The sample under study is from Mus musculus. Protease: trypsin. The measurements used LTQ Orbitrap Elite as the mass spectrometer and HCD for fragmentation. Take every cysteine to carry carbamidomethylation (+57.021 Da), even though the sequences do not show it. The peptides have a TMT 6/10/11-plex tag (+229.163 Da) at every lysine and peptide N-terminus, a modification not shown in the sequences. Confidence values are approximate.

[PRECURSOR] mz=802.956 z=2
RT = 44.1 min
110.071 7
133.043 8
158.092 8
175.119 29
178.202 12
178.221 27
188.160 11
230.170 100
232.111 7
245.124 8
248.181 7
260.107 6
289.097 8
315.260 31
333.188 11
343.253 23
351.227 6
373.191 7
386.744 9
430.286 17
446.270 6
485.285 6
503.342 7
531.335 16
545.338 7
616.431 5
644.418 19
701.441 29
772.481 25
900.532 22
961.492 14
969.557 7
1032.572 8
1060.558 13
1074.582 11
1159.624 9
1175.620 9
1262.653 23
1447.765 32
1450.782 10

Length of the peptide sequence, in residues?
A total of 13 residues.

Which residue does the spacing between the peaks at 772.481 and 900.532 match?
Observed 128.051, residue mass 128.059, matched to glutamine (Q).

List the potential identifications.
- LSTLGAQCVIASR: very strong

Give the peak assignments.
133.043 (imm C(cam)); 158.092 (y1-NH3); 175.119 (y1); 230.170 (cleaved tag); 232.111 (CV-CO internal); 245.124 (y2-NH3); 260.107 (CV internal); 289.097 (QC internal); 315.260 (a1); 333.188 (y3); 343.253 (b1); 373.191 (CVI internal); 430.286 (b2); 446.270 (y4); 503.342 (a3); 531.335 (b3); 545.338 (y5); 644.418 (b4); 701.441 (b5); 772.481 (b6); 900.532 (b7); 961.492 (y9); 1032.572 (a8); 1060.558 (b8); 1074.582 (y10); 1159.624 (b9); 1175.620 (y11); 1262.653 (y12)